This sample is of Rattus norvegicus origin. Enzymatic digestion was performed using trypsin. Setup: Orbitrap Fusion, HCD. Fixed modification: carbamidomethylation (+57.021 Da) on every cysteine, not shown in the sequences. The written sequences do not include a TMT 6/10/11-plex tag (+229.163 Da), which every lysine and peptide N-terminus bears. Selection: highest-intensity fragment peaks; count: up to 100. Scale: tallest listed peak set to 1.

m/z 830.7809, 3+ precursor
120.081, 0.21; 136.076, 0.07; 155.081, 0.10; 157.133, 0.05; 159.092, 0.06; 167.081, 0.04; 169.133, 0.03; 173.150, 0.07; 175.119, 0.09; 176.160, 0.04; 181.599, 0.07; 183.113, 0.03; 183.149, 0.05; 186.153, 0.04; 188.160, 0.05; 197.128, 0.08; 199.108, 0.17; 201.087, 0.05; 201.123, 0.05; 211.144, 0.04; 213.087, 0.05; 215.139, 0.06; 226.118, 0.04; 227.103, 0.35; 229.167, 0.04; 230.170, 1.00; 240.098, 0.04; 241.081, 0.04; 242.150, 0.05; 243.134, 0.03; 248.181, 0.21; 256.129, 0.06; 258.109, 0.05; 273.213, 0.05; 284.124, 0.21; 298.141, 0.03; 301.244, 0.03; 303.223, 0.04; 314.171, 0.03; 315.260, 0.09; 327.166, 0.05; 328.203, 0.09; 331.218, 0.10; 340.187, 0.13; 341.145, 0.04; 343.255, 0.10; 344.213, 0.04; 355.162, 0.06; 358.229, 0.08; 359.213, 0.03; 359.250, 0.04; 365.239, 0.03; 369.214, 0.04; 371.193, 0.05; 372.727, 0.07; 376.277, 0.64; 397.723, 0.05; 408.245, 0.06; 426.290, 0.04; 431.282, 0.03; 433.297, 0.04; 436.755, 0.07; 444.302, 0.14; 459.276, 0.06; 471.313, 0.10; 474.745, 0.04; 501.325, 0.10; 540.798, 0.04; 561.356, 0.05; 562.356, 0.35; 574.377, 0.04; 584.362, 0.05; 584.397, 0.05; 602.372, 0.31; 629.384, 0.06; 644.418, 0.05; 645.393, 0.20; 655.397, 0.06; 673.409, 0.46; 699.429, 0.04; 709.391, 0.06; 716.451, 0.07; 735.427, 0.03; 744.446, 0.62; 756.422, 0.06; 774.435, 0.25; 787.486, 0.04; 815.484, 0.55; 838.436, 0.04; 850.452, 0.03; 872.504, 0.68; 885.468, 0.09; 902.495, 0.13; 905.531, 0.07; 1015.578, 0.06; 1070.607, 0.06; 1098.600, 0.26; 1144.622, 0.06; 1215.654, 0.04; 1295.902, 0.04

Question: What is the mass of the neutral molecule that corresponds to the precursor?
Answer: Taking the proton mass 1.00728 off the m/z and then multiplying by 3 gives 2489.321 Da.

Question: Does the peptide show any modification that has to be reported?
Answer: Yes, the following: oxidation on M17.

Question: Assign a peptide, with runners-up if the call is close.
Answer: TLGTAAAGPELAELQEM[+15.9949]WK (confidence 99%)

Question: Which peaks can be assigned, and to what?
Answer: [(155.081, "GP internal"), (159.092, "imm. W"), (199.108, "PE-CO internal"), (201.087, "AE internal"), (215.139, "EL-CO internal"), (226.118, "AGP internal"), (227.103, "PE internal"), (230.170, "intact tag"), (240.098, "QE-H2O internal"), (242.150, "LQ internal"), (243.134, "EL internal"), (258.109, "QE internal"), (284.124, "GPE internal"), (303.223, "a1"), (314.171, "ELA internal"), (331.218, "b1"), (340.187, "PEL internal"), (355.162, "AGPE internal"), (359.250, "y1-NH3"), (371.193, "ELQ internal"), (376.277, "y1"), (426.290, "b2-H2O"), (444.302, "b2"), (474.745, "y5-H2O^2"), (501.325, "b3"), (562.356, "y2"), (574.377, "a4"), (584.362, "b4-H2O"), (602.372, "b4"), (645.393, "y3-CH4SO"), (655.397, "b5-H2O"), (673.409, "b5"), (709.391, "y3"), (716.451, "a6"), (744.446, "b6"), (774.435, "y4-CH4SO"), (787.486, "a7"), (815.484, "b7"), (838.436, "y4"), (872.504, "b8"), (902.495, "y5-CH4SO"), (1015.578, "y6-CH4SO"), (1070.607, "a10"), (1098.600, "b10"), (1144.622, "y7-CH4SO"), (1215.654, "y8-CH4SO")]

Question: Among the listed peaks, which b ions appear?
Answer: b1, b2, b3, b4, b5, b6, b7, b8 and b10.

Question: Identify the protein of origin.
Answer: Spectrin beta chain, non-erythrocytic 2 (Sptbn2, Q9QWN8), residues 1553 to 1571.

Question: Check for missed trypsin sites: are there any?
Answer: Count: 0.

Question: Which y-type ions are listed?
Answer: y1, y2, y3 and y4.